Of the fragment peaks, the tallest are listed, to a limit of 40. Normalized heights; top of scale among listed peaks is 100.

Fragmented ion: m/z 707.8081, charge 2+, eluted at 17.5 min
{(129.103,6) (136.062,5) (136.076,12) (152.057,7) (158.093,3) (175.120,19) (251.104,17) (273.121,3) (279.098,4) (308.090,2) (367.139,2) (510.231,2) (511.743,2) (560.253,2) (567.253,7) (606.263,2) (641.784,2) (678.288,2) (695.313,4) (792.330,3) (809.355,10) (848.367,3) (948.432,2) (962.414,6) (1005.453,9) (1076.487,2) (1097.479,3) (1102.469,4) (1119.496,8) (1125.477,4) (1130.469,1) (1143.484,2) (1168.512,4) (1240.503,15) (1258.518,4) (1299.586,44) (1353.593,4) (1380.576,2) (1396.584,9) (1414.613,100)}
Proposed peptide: DYNGRNQGGYDR
Probability correct: 99%
Elemental formula: C57H83N21O22 | Matched intensity: 84% | Protein match: RNA-binding protein 3 (RBM3, P98179) | Position in protein: 134-145 | Taxon: Homo sapiens | Observed mass: 1413.602 Da
Fragment matches:
ion	m/z
y1	175.120
y4	510.231
y5	567.253
y6	695.313
y7	809.355
y9^2	511.743
y11	1299.586
b2	279.098
b5	606.263
b7	848.367
b9	962.414
b10	1125.477
b11	1240.503
y1-17	158.093
y2-17	273.121
y6-17	678.288
y7-17	792.330
y8-17	948.432
y9-17	1005.453
y10-17	1119.496
y10-17^2	560.253
y11-17^2	641.784
a2	251.104
a10	1097.479
p	1414.613
immonium Y	136.076

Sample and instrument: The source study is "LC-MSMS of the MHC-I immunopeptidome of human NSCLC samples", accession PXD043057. Material from Homo sapiens was analysed. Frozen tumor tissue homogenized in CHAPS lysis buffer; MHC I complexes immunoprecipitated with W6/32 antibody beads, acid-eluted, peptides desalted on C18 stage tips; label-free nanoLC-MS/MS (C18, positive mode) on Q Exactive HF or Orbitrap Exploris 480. Conditions of this sample: material: lung tumor tissue; clinical group: non-small cell lung carcinoma; extract: MHC class I immunoprecipitation (W6/32), eluted peptides. Undigested sample; no protease applied.